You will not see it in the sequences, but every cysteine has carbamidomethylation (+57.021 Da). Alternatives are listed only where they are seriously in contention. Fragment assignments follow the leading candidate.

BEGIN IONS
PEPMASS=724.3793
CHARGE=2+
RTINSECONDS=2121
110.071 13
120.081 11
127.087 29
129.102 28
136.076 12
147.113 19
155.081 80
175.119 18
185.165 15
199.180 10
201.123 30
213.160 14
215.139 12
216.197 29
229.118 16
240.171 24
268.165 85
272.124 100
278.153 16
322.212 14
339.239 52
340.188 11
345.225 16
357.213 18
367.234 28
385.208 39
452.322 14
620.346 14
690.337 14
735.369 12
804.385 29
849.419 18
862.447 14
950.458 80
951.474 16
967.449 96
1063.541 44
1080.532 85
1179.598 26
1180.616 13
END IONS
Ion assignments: 147.113 (y1 +K), 278.153 (y2 +M), 620.346 (y6), 735.369 (y7 +D), 849.419 (y8 +N), 950.458 (y9 +T), 1063.541 (y10 +I), 272.124 (b3 +GDV), 385.208 (b4 +L), 129.102 (y1-H2O), 357.213 (a4)
Peptide: GDVLITNDGATIMK
How sure: 0.99
PTMs: none
Formula: C61H106N16O22S
Calculated monoisotopic mass: 1446.7388 Da
Matched intensity: 32%
Source protein: T-complex protein 1 subunit delta (QR46_0931, A0A132NYB3)
Observed mass: 1446.744 Da
Probable co-eluting peptide: GPLVIYNTEDVAR [z=2] - 155.081 (b2), 175.119 (y1), 268.165 (b3), 345.225 (y3), 367.234 (b4), 690.337 (y6), 804.385 (y7), 967.449 (y8), 1080.532 (y9), 1179.598 (y10)

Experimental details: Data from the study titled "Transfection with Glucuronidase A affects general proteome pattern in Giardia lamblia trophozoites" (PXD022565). Species sampled: Giardia duodenalis assemblage B. Digestion was done with trypsin. Fragmentation by HCD; spectra measured on Q Exactive HF.